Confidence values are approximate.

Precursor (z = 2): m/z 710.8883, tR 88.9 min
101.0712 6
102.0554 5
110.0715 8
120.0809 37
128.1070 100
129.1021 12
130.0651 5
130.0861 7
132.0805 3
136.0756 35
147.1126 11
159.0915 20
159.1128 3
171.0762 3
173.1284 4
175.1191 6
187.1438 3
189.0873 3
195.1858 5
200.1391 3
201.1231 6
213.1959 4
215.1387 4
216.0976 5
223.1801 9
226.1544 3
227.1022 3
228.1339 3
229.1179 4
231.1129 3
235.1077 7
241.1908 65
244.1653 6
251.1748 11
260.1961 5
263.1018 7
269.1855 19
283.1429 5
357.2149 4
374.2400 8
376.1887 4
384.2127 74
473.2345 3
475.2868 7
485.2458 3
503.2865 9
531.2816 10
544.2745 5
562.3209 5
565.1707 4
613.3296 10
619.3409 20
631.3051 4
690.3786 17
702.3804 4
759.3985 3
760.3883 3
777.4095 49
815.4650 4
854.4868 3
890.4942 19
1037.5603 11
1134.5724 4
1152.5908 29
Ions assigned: y1 +K = 147.11, y2 +L = 260.20, y3 +N = 374.24, y4 +T = 475.29, y5 +S = 562.32, y6 +G = 619.34, y7 +A = 690.38, y8 +S = 777.41, y9 +L = 890.49, y10 +F = 1037.56, y11 +D = 1152.59, b2 +[+42.0106]-LI = 269.19, b3 +D = 384.21, b4 +F = 531.28, y1-H2O = 129.10, y1-NH3 = 130.09, y3-NH3 = 357.21, y8-H2O = 759.40, y8-NH3 = 760.39, y11-H2O = 1134.57, b2-H2O = 251.17, a1 = 128.11, a2 = 241.19, a4 = 503.29, prec-NH3 2+ = 702.38, internal ST-H2O = 171.08, internal LS-CO = 173.13, internal ST = 189.09, internal NL-CO = 200.14, internal LS = 201.12, internal TN = 216.10, internal NL = 228.13, internal ID = 229.12, internal DF-CO = 235.11, internal DF = 263.10, internal IDF = 376.19, imm F = 120.08
Candidate: [+42.0106]-LIDFLSAGSTNLK [85%]
Formula: C64H105N15O21
Calculated mass: 1419.7609 Da
Bonds covered: 11 of 12
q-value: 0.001
Observed mass: 1419.762 Da

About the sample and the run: The sample under study is from Drosophila melanogaster. Digestion protease: trypsin. Instrument used: Q Exactive. Fragmentation used: HCD.